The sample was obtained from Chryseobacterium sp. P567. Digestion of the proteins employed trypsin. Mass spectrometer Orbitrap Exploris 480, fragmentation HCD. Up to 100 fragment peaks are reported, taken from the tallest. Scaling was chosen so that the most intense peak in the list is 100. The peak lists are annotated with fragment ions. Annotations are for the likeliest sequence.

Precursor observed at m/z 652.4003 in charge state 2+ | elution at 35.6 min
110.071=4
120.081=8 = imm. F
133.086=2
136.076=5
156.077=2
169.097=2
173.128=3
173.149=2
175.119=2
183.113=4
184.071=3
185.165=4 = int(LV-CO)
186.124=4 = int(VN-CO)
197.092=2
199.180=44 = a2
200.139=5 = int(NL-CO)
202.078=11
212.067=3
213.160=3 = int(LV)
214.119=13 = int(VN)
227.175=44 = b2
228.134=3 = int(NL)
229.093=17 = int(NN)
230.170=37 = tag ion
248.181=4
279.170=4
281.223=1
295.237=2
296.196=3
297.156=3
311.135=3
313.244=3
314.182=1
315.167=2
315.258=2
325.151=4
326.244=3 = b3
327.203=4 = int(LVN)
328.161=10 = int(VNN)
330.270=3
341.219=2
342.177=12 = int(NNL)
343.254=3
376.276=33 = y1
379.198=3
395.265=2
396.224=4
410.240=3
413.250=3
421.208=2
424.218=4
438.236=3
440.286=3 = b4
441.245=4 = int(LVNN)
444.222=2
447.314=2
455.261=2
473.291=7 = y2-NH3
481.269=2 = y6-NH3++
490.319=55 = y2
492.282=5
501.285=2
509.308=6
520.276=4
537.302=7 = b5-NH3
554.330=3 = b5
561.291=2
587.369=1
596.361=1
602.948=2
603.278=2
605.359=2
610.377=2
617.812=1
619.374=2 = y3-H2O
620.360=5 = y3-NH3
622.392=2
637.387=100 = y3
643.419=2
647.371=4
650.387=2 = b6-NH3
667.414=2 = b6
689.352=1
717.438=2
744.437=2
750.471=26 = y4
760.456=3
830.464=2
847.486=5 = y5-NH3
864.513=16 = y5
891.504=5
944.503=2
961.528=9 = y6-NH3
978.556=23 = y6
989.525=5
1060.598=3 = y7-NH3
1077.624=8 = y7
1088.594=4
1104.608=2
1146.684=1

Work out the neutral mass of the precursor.
Result 1302.786 Da; calc: (m/z − 1.00728) × 2.

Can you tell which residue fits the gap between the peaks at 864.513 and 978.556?
The two peaks differ by 114.043; this matches asparagine (N), residue mass 114.043.

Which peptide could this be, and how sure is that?
LLVNNLFNK[+229.1629]
Estimated confidence: near certain
Runners-up: -

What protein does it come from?
TonB-dependent receptor (AOB46_09470, A0A0N0ZX35, Chryseobacterium indologenes), residues 672 to 680 (shared; other genes: 5).

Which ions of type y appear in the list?
y1, y2, y3, y4, y5, y6 and y7.

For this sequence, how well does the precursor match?
m/z calculated: 652.4004. Resulting error: -0.2 ppm.